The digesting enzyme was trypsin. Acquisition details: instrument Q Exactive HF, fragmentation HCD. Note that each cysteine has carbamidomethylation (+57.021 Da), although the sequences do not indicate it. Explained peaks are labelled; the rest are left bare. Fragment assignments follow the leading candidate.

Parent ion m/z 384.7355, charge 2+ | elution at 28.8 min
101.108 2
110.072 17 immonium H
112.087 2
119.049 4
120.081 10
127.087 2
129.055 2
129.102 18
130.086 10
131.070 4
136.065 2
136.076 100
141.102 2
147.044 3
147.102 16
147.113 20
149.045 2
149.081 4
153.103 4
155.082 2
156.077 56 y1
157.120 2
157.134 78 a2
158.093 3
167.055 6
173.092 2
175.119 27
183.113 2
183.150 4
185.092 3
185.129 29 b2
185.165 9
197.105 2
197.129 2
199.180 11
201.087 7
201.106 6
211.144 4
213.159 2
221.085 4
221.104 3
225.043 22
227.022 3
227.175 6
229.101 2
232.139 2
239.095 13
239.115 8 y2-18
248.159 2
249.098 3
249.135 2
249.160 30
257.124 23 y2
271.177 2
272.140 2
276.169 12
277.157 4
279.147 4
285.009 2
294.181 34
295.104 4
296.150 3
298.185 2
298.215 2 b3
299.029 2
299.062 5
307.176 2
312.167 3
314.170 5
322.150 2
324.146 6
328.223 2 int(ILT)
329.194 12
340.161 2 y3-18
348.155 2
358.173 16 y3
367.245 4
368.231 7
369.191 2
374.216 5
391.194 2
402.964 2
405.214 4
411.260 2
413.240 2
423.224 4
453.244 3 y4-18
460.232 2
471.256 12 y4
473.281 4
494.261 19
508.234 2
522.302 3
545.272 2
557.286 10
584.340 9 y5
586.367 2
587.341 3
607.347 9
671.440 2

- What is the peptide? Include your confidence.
  AIILTTH
Certainty: 0.95
Next best: n/a

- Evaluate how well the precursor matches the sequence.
  By calculation the m/z is 384.7343, which means an error of +3.0 ppm.